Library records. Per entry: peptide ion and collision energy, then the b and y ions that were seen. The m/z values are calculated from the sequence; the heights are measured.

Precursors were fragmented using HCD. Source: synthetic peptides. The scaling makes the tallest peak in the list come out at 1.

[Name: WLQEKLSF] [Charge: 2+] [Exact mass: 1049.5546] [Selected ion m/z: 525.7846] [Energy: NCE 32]
peak|m/z|intensità|assegnazione
1|864.483|0.33|y7
2|798.451|0.09|b6
3|751.398|0.45|y6
4|623.340|0.29|y5
5|494.297|0.35|y4
6|428.229|0.08|b3
7|300.171|0.29|b2
8|253.118|0.37|y2
9|166.086|1.00|y1

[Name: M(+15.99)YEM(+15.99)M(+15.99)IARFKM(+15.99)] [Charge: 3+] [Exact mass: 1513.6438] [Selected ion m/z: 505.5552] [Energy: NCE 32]
peak|m/z|intensità|assegnazione
1|928.474|0.22|y7
2|781.439|0.46|y6
3|684.311|0.39|y10(2+)
4|668.355|0.98|y5
5|602.780|0.70|y9(2+)
6|597.318|0.29|y4
7|587.184|0.12|b4
8|538.258|0.59|y8(2+)
9|464.741|0.41|y7(2+)
10|441.217|0.15|y3
11|440.149|0.25|b3
12|391.223|0.19|y6(2+)
13|334.681|0.15|y5(2+)
14|311.106|0.19|b2
15|294.148|0.20|y2
16|166.053|1.00|y1

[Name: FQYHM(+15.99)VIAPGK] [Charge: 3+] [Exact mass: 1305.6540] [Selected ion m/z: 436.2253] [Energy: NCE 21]
peak|m/z|intensità|assegnazione
1|1006.482|0.01|b8
2|935.444|0.01|b7
3|822.360|0.04|b6
4|731.412|0.06|y7
5|723.292|0.02|b5
6|584.377|0.07|y6
7|580.300|0.18|y10(2+)
8|576.257|0.03|b4
9|516.271|1.00|y9(2+)
10|503.744|0.01|b8(2+)
11|485.308|0.13|y5
12|468.226|0.02|b7(2+)
13|439.198|0.01|b3
14|434.739|0.11|y8(2+)
15|411.684|0.06|b6(2+)
16|372.224|0.17|y4
17|366.210|0.03|y7(2+)
18|362.150|0.07|b5(2+)
19|301.187|0.21|y3
20|288.632|0.02|b4(2+)
21|276.134|0.20|b2
22|204.134|0.02|y2
23|147.113|0.03|y1

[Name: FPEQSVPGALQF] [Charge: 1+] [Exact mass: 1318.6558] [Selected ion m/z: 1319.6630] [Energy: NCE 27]
peak|m/z|intensità|assegnazione
1|1172.595|0.01|y11
2|1154.584|0.05|b11
3|1026.526|0.06|b10
4|913.441|0.06|b9
5|731.409|0.06|y7
6|688.330|0.18|b6
7|632.340|1.00|y6
8|589.262|0.03|b5
9|502.230|0.04|b4
10|294.145|0.02|y2

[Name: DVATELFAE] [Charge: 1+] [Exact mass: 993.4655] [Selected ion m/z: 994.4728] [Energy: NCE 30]
peak|m/z|intensità|assegnazione
1|776.383|0.22|b7
2|629.314|0.90|b6
3|516.230|1.00|b5
4|387.187|0.55|b4
5|366.166|0.27|y3
6|286.140|0.92|b3
7|219.098|0.22|y2
8|215.103|0.67|b2
9|148.060|0.12|y1

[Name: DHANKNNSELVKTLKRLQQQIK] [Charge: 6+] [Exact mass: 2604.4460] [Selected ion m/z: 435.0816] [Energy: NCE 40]
peak|m/z|intensità|assegnazione
1|741.978|0.05|y12(2+)
2|692.443|0.17|y11(2+)
3|628.396|0.24|y10(2+)
4|577.872|0.05|y9(2+)
5|566.268|0.06|b5
6|521.330|0.07|y8(2+)
7|516.314|0.03|y4
8|505.718|0.05|b9(2+)
9|461.965|0.03|y11(3+)
10|457.283|0.02|y7(2+)
11|441.197|0.04|b8(2+)
12|438.173|0.22|b4
13|397.681|0.09|b7(2+)
14|388.255|0.03|y3
15|340.659|0.06|b6(2+)
16|324.130|0.38|b3
17|260.197|0.17|y2
18|253.093|1.00|b2
19|147.113|0.49|y1